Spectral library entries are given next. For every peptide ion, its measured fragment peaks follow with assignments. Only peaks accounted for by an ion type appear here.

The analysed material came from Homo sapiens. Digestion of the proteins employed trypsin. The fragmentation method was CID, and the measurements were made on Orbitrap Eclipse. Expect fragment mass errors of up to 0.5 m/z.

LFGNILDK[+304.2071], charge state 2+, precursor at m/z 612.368
233.21 3 a2
261.12 3 b2
404.20 3 a4
415.22 3 b4-NH3
432.26 9 b4
451.37 25 y1
482.32 5 y6^2+
517.35 13 a5
528.33 24 b5-NH3
529.41 2 b5-NH3 iso1
545.34 31 b5
555.88 5 y7^2+
566.36 62 y2
567.42 1 y2 iso1
603.69 10 prec-H2O^2+
630.43 2 a6
641.37 13 b6-NH3
642.22 1 b6-NH3 iso1
658.36 9 b6
661.44 2 y3-H2O
679.51 100 y3
756.39 3 b7-NH3
773.46 8 b7
774.43 1 b7 iso1
792.54 14 y4
906.65 2 y5
963.68 10 y6
Est. probability: 99%

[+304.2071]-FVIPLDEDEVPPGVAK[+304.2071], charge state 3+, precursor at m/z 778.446
388.32 3 y5^2+
436.85 100 y6^2+
451.39 12 y1
452.45 2 y1 iso1
522.35 15 y2
617.37 3 b8^2+
621.49 3 y3
664.49 23 b3
665.39 5 b3 iso1
678.49 4 y4
679.33 2 y4 iso1
682.05 16 b9^2+
731.55 29 b10^2+
757.57 2 y5-H2O
872.58 45 y6
873.53 11 y6 iso1
906.60 5 b14^2+
941.77 3 y15^2+
1118.71 2 b7
1119.59 1 b7 iso1
1362.75 2 b9
1363.77 1 b9 iso1
1461.82 40 b10
1462.80 17 b10 iso1
Est. probability: 99%

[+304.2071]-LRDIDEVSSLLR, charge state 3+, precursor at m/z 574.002
175.06 5 y1
271.22 2 y2-NH3
345.25 20 b3^2+
459.29 100 b5^2+
488.30 3 y4
523.85 19 b6^2+
616.86 3 b8^2+
651.38 12 b9-H2O^2+
660.39 9 b9^2+
672.41 8 b3-NH3
674.44 19 y6
675.47 4 y6 iso1
707.97 19 b10-H2O^2+
716.99 36 b10^2+
773.61 22 b11^2+
803.49 65 y7
804.50 9 y7 iso1
918.54 7 y8
1031.59 6 y9
1032.64 3 y9 iso1
Est. probability: 99%

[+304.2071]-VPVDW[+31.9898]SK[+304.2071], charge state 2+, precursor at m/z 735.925
376.31 14 a1
404.30 48 b1
451.36 4 y1
534.42 4 y6^2+
538.39 3 y2
600.45 3 b3
715.51 15 b4
726.98 4 prec-H2O^2+
756.54 15 y3
871.55 6 y4
933.57 2 b5
1020.60 2 b6
1049.61 3 y6-H2O
1067.65 100 y6
1068.71 7 y6 iso1
Est. probability: 90%

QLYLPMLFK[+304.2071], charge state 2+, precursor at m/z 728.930
242.08 3 b2
387.23 3 b3-H2O
388.22 6 b3-NH3
405.19 21 b3
406.14 3 b3 iso1
451.35 24 y1
452.43 3 y1 iso1
470.24 13 y5^2+
500.34 9 b4-H2O
518.36 14 b4
598.43 38 y2
719.93 29 prec-H2O^2+
859.49 8 b7
939.61 100 y5
940.51 8 y5 iso1
1006.66 5 b8
1007.72 2 b8 iso1
1052.70 10 y6
1215.70 6 y7
Est. probability: 99%